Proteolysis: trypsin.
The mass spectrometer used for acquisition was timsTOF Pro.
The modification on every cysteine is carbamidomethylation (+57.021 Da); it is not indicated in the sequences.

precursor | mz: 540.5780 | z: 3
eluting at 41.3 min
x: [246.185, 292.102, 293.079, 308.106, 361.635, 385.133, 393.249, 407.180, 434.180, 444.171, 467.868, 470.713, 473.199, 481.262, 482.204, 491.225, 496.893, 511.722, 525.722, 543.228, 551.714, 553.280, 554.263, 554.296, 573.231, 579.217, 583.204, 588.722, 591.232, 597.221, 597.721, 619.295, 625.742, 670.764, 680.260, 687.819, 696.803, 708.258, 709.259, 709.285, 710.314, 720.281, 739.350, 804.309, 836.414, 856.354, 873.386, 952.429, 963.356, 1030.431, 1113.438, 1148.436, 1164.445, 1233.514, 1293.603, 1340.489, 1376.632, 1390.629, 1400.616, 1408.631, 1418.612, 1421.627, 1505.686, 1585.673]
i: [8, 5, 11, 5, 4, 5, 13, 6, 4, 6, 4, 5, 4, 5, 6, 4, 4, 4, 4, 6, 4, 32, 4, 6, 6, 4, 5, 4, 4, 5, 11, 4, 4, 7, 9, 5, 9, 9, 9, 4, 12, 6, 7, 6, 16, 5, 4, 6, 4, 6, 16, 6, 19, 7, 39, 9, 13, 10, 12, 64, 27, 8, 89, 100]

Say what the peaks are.
393.249 = y3 +FVK | 553.280 = y4 +C | 836.414 = y6 +PW | 1293.603 = y10 | 1408.631 = y11 +D | 1505.686 = y12 +P | 1390.629 = y11-18 | 525.722 = b9-17^2+ | 385.133 = int PDGD | 444.171 = int PWC

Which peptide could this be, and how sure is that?
NPDGDREPWCFVK 0.99

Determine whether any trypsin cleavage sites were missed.
1 found, after R6.

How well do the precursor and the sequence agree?
Error -4.7 ppm vs. calculated m/z 540.5806.

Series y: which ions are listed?
y3, y4, y6, y10, y11 and y12.

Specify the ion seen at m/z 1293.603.
The ion y10 gives the peak at m/z 1293.603; it corresponds to the last 10 residues (GDREPWCFVK), charge 1+.